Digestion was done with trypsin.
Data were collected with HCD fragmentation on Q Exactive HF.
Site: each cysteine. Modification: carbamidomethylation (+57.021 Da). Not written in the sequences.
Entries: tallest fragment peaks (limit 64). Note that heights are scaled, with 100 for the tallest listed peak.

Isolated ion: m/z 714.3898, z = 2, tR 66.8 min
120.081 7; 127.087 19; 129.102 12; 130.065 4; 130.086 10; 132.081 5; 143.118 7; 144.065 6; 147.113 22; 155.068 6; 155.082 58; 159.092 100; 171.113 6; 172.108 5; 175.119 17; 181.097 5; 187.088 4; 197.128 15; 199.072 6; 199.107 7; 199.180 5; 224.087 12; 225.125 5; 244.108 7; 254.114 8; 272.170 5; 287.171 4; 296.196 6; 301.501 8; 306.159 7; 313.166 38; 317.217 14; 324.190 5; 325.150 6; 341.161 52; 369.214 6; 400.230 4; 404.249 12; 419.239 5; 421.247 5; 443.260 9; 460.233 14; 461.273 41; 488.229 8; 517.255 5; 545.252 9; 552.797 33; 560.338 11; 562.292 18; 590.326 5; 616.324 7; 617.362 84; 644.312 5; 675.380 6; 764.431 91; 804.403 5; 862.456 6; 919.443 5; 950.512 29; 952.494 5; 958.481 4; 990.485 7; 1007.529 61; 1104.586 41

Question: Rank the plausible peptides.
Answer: (-17.03)-QIVPGWFGVGSGLK
Certainty: 0.99

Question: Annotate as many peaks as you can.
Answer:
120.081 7 immonium F; 127.087 19 int(PG-CO); 129.102 12 y1-H2O; 130.065 4 unknown; 130.086 10 y1-NH3; 132.081 5 unknown; 143.118 7 int(GL-CO); 144.065 6 unknown; 147.113 22 y1; 155.068 6 unknown; 155.082 58 int(PG); 159.092 100 immonium W; 171.113 6 int(GL); 172.108 5 unknown; 175.119 17 unknown; 181.097 5 unknown; 187.088 4 unknown; 197.128 15 a2; 199.072 6 unknown; 199.107 7 unknown; 199.180 5 unknown; 224.087 12 unknown; 225.125 5 b2; 244.108 7 int(GW); 254.114 8 unknown; 272.170 5 unknown; 287.171 4 unknown; 296.196 6 a3; 301.501 8 unknown; 306.159 7 unknown; 313.166 38 unknown; 317.217 14 y3; 324.190 5 b3; 325.150 6 unknown; 341.161 52 int(PGW); 369.214 6 unknown; 400.230 4 unknown; 404.249 12 y4; 419.239 5 unknown; 421.247 5 b4; 443.260 9 y5-H2O; 460.233 14 unknown; 461.273 41 y5; 488.229 8 int(PGWF); 517.255 5 unknown; 545.252 9 int(PGWFG); 552.797 33 y11^2; 560.338 11 y6; 562.292 18 unknown; 590.326 5 unknown; 616.324 7 unknown; 617.362 84 y7; 644.312 5 unknown; 675.380 6 unknown; 764.431 91 y8; 804.403 5 unknown; 862.456 6 unknown; 919.443 5 unknown; 950.512 29 y9; 952.494 5 unknown; 958.481 4 unknown; 990.485 7 unknown; 1007.529 61 y10; 1104.586 41 y11